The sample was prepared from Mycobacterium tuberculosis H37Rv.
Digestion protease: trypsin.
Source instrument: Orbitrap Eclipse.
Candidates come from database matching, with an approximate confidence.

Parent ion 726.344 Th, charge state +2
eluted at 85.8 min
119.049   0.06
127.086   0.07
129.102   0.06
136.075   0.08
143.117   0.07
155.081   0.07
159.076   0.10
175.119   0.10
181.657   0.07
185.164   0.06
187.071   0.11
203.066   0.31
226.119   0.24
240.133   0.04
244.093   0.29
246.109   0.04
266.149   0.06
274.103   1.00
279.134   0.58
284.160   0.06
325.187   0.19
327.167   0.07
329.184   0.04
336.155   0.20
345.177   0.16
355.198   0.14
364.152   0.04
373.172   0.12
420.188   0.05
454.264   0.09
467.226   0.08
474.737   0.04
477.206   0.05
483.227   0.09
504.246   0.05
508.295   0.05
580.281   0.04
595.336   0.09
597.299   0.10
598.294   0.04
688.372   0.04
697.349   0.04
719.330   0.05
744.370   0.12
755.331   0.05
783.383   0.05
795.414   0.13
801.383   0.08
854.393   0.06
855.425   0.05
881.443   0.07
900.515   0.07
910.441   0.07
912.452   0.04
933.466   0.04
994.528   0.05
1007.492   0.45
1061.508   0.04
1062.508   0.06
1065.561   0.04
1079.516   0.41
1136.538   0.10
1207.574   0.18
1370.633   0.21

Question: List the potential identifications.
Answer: SDAVPQVGSQFGPY
Estimated confidence: 99%
Also possible: none in contention

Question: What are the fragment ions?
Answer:
mz,ion
274.103,b3
279.134,y2
1079.516,y10
203.066,b2
226.119,PQ internal
336.155,y3
325.187,VPQ internal
345.177,a4
373.172,b4
187.071,DA internal
159.076,DA-CO internal
597.299,PQVGSQ internal
483.227,y4
136.075,Y immonium
155.081,GP internal
127.086,GP-CO internal
755.331,y7
420.188,GSQF internal
246.109,a3
1061.508,y10-H2O
697.349,b7

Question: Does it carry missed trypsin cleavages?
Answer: The peptide contains none.

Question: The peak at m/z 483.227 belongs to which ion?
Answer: m/z 483.227 is assigned as y4, that is, the last 4 residues (FGPY), charge 1+.